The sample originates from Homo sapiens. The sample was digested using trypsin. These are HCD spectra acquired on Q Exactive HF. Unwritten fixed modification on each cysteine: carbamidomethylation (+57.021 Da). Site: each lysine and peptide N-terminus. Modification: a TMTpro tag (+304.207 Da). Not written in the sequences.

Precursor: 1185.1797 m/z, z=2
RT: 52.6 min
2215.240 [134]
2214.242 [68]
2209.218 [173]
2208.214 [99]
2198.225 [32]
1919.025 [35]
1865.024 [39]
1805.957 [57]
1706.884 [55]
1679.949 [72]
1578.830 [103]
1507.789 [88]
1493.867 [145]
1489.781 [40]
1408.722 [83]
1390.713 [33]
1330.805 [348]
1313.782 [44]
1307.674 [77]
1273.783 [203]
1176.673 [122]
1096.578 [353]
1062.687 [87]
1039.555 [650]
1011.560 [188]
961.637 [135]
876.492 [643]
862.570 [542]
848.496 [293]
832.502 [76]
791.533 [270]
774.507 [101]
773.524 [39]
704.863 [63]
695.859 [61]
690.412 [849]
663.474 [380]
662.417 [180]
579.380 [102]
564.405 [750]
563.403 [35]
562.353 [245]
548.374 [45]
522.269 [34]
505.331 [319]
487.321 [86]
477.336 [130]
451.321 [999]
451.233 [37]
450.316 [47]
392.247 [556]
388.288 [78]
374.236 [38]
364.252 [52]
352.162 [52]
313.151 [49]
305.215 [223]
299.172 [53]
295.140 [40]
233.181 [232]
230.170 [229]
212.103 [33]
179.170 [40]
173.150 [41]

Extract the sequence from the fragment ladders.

Precursor (2+) at m/z 1185.1797: neutral mass 2368.345 Da.

Beginning at water plus a proton (19.018), read the y ions from the C-terminus:
y1 451.321: +432.303 = K(+304.21)
y2 564.405: +113.084 = L/I
y3 663.474: +99.069 = V
y4 791.533: +128.059 = Q
y5 862.570: +71.037 = A
y6 961.637: +99.067 = V
y7 1062.687: +101.050 = T
y9 1273.783: +211.096 = possibly N + P
y10 1330.805: +57.022 = G
y11 1493.867: +163.062 = Y
y12 1679.949: +186.082 = W
y14 1865.024: +185.075 = possibly A + N, or G + Q
MH+ exceeds the last y ion by 504.33, corresponding to possibly L/I + S, or T + V, after taking off the terminal +304.21

b series, N-terminal end first, starting from the mass of a proton (1.007):
b1 392.247: +391.240 = S with the terminal +304.21
b2 505.331: +113.084 = L/I
b3 562.353: +57.022 = G
b4 690.412: +128.059 = Q
b5 876.492: +186.080 = W
b6 1039.555: +163.063 = Y
b7 1096.578: +57.023 = G
b9 1307.674: +211.096 = possibly N + P
b10 1408.722: +101.048 = T
b11 1507.789: +99.067 = V
b12 1578.830: +71.041 = A
b13 1706.884: +128.054 = Q
b14 1805.957: +99.073 = V
b15 1919.025: +113.068 = L/I
Taking water and the last b ion from MH+ leaves 432.32 = K(+304.21)

The steps fix SLGQWYG{211.096}TVAQVLK, where a mass stands for residues that they leave open. L = Leu or Ile.

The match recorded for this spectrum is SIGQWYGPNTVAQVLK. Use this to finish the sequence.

PN accounts for the 211.096 gap (calc. 211.096).
The peptide's calculated mass is 2368.340 Da.

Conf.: 0.99
Peak identities: y1 = 451.321 | b4 = 690.412 | y2 = 564.405 | b6 = 1039.555 | b5 = 876.492 | b1 = 392.247 | y5 = 862.570 | y3 = 663.474 | b7 = 1096.578 | y10 = 1330.805 | b2 = 505.331 | a5 = 848.496 | y4 = 791.533 | b3 = 562.353 | intact tag = 305.215 | y9 = 1273.783 | a6 = 1011.560 | a4 = 662.417 | y11 = 1493.867 | y6 = 961.637 | a2 = 477.336 | parent-17^2 = 1176.673 | b12 = 1578.830 | y4-17 = 774.507 | b11 = 1507.789 | y7 = 1062.687 | b2-18 = 487.321 | b10 = 1408.722 | b9 = 1307.674 | y12 = 1679.949 | b14 = 1805.957 | b13 = 1706.884 | IGQ internal = 299.172 | a1 = 364.252 | PNT internal = 313.151 | y10-17 = 1313.782 | PNT-18 internal = 295.140 | b11-18 = 1489.781 | y4-18 = 773.524 | y14 = 1865.024 | b15 = 1919.025 | PN internal = 212.103 | b10-18 = 1390.713